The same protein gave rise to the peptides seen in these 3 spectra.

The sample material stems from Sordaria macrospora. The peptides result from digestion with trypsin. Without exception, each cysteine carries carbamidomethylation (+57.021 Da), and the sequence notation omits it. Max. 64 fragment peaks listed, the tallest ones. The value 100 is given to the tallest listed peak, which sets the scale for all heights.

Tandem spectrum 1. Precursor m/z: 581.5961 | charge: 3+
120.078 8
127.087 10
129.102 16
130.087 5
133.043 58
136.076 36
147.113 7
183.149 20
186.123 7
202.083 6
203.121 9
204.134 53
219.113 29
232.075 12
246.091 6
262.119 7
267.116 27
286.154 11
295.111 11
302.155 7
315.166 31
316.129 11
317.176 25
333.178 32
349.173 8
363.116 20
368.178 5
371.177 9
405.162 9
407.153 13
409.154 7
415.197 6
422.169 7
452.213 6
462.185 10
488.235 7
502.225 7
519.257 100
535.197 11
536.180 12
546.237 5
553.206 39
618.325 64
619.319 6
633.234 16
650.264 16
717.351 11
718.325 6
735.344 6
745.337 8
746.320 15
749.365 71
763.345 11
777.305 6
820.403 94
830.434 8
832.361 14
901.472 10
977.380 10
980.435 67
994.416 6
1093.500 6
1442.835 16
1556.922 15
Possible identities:
  YMNSGPICAMVWEGK 99%
Identified fragments:
120.078 8 unassigned
127.087 10 unassigned
129.102 16 y(1)-H2O
130.087 5 y(1)-NH3
133.043 58 imm C(cam)
136.076 36 imm Y
147.113 7 y(1)
183.149 20 unassigned
186.123 7 y(2)-H2O
202.083 6 internal NS
203.121 9 unassigned
204.134 53 y(2)
219.113 29 unassigned
232.075 12 internal CA
246.091 6 internal MN
262.119 7 unassigned
267.116 27 a(2)
286.154 11 internal VW
295.111 11 b(2)
302.155 7 internal AMV
315.166 31 y(3)-H2O
316.129 11 internal WE
317.176 25 unassigned
333.178 32 y(3)
349.173 8 unassigned
363.116 20 internal CAM
368.178 5 unassigned
371.177 9 internal PIC
405.162 9 unassigned
407.153 13 unassigned
409.154 7 b(3)
415.197 6 internal VWE
422.169 7 unassigned
452.213 6 unassigned
462.185 10 internal CAMV
488.235 7 internal AMVW
502.225 7 y(4)-NH3
519.257 100 y(4)
535.197 11 b(5)-H2O
536.180 12 b(5)-NH3
546.237 5 internal MVWE
553.206 39 b(5)
618.325 64 y(5)
619.319 6 unassigned
633.234 16 b(6)-NH3
650.264 16 b(6)
717.351 11 unassigned
718.325 6 unassigned
735.344 6 unassigned
745.337 8 b(7)-H2O
746.320 15 b(7)-NH3
749.365 71 y(6)
763.345 11 b(7)
777.305 6 unassigned
820.403 94 y(7)
830.434 8 unassigned
832.361 14 unassigned
901.472 10 unassigned
977.380 10 b(9)-NH3
980.435 67 y(8)
994.416 6 b(9)
1093.500 6 unassigned
1442.835 16 unassigned
1556.922 15 unassigned

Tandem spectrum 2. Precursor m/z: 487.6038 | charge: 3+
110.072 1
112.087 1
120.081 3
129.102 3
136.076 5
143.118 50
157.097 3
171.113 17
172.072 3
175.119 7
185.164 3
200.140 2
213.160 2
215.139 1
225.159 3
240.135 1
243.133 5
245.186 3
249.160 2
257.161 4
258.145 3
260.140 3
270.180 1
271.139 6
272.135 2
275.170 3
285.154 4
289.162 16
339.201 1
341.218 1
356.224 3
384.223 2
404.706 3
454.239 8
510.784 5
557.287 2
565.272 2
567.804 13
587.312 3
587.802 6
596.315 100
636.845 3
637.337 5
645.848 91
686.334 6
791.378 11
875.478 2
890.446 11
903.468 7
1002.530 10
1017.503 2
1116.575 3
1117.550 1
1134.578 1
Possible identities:
  GLVGNIVSRFENR 99%
Identified fragments:
110.072 1 unassigned
112.087 1 imm R-NH3
120.081 3 imm F
129.102 3 internal VG-CO
136.076 5 unassigned
143.118 50 a(2)
157.097 3 internal VG
171.113 17 b(2)
172.072 3 internal GN
175.119 7 y(1)
185.164 3 internal LV-CO
200.140 2 unassigned
213.160 2 internal LV
215.139 1 unassigned
225.159 3 unassigned
240.135 1 unassigned
243.133 5 unassigned
245.186 3 unassigned
249.160 2 unassigned
257.161 4 unassigned
258.145 3 unassigned
260.140 3 unassigned
270.180 1 b(3)
271.139 6 internal VGN
272.135 2 y(2)-NH3
275.170 3 unassigned
285.154 4 internal GNI
289.162 16 y(2)
339.201 1 unassigned
341.218 1 unassigned
356.224 3 unassigned
384.223 2 internal LVGN
404.706 3 y(6)(2+)
454.239 8 y(7)(2+)
510.784 5 y(8)(2+)
557.287 2 unassigned
565.272 2 y(4)
567.804 13 y(9)(2+)
587.312 3 y(10)-H2O(2+)
587.802 6 y(10)-NH3(2+)
596.315 100 y(10)(2+)
636.845 3 y(11)-H2O(2+)
637.337 5 y(11)-NH3(2+)
645.848 91 y(11)(2+)
686.334 6 unassigned
791.378 11 y(6)-NH3
875.478 2 unassigned
890.446 11 y(7)-NH3
903.468 7 unassigned
1002.530 10 unassigned
1017.503 2 unassigned
1116.575 3 unassigned
1117.550 1 unassigned
1134.578 1 unassigned

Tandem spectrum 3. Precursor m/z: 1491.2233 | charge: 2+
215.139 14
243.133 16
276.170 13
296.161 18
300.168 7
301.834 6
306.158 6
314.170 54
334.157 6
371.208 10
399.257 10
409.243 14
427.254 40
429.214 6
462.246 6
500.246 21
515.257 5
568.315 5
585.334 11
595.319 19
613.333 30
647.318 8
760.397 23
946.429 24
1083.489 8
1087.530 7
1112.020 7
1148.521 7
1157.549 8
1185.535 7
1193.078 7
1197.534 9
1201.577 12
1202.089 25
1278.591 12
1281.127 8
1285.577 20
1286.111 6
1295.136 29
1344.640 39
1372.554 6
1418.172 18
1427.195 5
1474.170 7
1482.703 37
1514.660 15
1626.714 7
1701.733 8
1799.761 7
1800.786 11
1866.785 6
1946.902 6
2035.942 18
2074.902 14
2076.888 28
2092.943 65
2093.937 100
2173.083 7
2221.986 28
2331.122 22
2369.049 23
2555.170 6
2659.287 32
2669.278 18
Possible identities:
  EIALWFKPEELNQWNHHSAAWVFE 99%
Identified fragments:
215.139 14 a(2)
243.133 16 b(2)
276.170 13 internal FK
296.161 18 b(3)-H2O
300.168 7 internal LW
301.834 6 unassigned
306.158 6 unassigned
314.170 54 b(3)
334.157 6 unassigned
371.208 10 internal ALW
399.257 10 a(4)
409.243 14 b(4)-H2O
427.254 40 b(4)
429.214 6 unassigned
462.246 6 internal WFK
500.246 21 unassigned
515.257 5 unassigned
568.315 5 unassigned
585.334 11 a(5)
595.319 19 b(5)-H2O
613.333 30 b(5)
647.318 8 unassigned
760.397 23 b(6)
946.429 24 y(8)
1083.489 8 y(9)
1087.530 7 unassigned
1112.020 7 unassigned
1148.521 7 unassigned
1157.549 8 b(19)-NH3(2+)
1185.535 7 unassigned
1193.078 7 b(20)-NH3(2+)
1197.534 9 y(10)
1201.577 12 b(20)(2+)
1202.089 25 b(20)(2+)+i
1278.591 12 unassigned
1281.127 8 unassigned
1285.577 20 unassigned
1286.111 6 b(21)-NH3(2+)
1295.136 29 unassigned
1344.640 39 unassigned
1372.554 6 unassigned
1418.172 18 y(23)-NH3(2+)
1427.195 5 unassigned
1474.170 7 unassigned
1482.703 37 precursor-NH3(2+)
1514.660 15 unassigned
1626.714 7 unassigned
1701.733 8 unassigned
1799.761 7 unassigned
1800.786 11 unassigned
1866.785 6 unassigned
1946.902 6 unassigned
2035.942 18 unassigned
2074.902 14 unassigned
2076.888 28 y(17)-NH3
2092.943 65 unassigned
2093.937 100 y(17)
2173.083 7 b(17)
2221.986 28 unassigned
2331.122 22 b(19)
2369.049 23 unassigned
2555.170 6 y(20)
2659.287 32 unassigned
2669.278 18 b(22)-H2O

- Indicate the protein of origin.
  Nucleoside diphosphate kinase (SMACR_04392, A0A8S8ZKY4).

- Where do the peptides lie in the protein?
  GLVGNIVSRFENR (145-157), YMNSGPICAMVWEGK (193-207), EIALWFKPEELNQWNHHSAAWVFE (255-278).

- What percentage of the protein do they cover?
  They account for 52 of the protein's 278 residues (19%).